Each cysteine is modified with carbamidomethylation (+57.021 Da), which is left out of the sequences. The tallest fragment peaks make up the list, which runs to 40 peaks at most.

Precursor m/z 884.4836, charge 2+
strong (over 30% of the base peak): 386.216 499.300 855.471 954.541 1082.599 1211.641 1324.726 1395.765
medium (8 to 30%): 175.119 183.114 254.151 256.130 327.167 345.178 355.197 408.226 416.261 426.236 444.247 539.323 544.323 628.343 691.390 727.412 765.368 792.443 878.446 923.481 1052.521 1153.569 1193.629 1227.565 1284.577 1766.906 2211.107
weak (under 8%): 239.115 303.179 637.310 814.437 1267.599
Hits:
1. VTATAIEQVQVELPNR (secure, 99%)
Measured neutral mass: 1766.953 Da | Order not fixed by the main ion series: V1-T4, P14-N15
Assignments: 175.119 = y1 | 386.216 = y3 | 499.300 = y4 | 628.343 = y5 | 727.412 = y6 | 855.471 = y7 | 954.541 = y8 | 1082.599 = y9 | 1211.641 = y10 | 1324.726 = y11 | 1395.765 = y12 | 444.247 = b5 | 814.437 = b8 | 1193.629 = y10-H2O | 183.114 = b2-H2O | 254.151 = b3-H2O | 355.197 = b4-H2O | 426.236 = b5-H2O | 539.323 = b6-H2O | 345.178 = int. TATA

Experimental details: Organism: Enterobacter cloacae. Conditions of this sample: strain: ATCC 23355; material: cell lysate; extract: streptavidin enrichment of click-labelled proteins. The digesting enzyme was trypsin. Instrument: Q Exactive Plus. Peaks come from MaxQuant's processed lists, in which most multiply charged fragments are given as 1+.